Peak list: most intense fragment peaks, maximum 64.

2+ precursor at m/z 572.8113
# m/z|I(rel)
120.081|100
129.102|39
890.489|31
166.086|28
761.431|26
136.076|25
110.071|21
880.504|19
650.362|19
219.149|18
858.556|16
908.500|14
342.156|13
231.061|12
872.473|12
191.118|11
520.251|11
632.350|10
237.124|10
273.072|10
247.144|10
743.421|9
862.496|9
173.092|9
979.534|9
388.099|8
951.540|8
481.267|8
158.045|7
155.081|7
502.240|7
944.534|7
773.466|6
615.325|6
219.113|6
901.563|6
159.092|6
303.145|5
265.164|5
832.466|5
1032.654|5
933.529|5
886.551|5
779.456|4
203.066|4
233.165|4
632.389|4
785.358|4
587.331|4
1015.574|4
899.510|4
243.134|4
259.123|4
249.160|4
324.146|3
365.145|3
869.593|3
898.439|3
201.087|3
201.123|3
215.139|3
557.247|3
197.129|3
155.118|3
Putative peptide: EAYRLKFAF 0.99
Mods: none
Error: +0.3 ppm
Backbone bonds with an ion: 6 of 8
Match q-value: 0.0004
Protein match: TBC1 domain family member 22A (TBC1D22A, Q8WUA7)
Order not fixed by the main ion series: Y3-R4, L5-K6
Assignments: Imm-F = 120.081 | Imm-Y = 136.076 | y1 = 166.086 | a2 = 173.092 | b2 = 201.087 | y2-H2O = 219.113 | y2 = 237.124 | b8-H2O²⁺ = 481.267 | b4-H2O = 502.240 | b4 = 520.251 | b5-H2O = 615.325 | b6-H2O = 743.421 | b6 = 761.431 | a7 = 880.504 | b7-H2O = 890.489 | b7 = 908.500 | y7 = 944.534 | a8 = 951.540 | b8 = 979.534 | y8 = 1015.574

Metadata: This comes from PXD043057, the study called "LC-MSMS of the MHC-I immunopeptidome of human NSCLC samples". The origin of the sample is Homo sapiens. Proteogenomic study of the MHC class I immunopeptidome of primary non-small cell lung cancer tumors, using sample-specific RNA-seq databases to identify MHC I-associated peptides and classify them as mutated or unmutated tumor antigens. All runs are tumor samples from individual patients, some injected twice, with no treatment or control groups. Recorded for this sample: material: lung tumor tissue; clinical group: non-small cell lung carcinoma; extract: MHC class I immunoprecipitation (W6/32), eluted peptides. The samples were not digested with a protease. Recorded on orbitrap.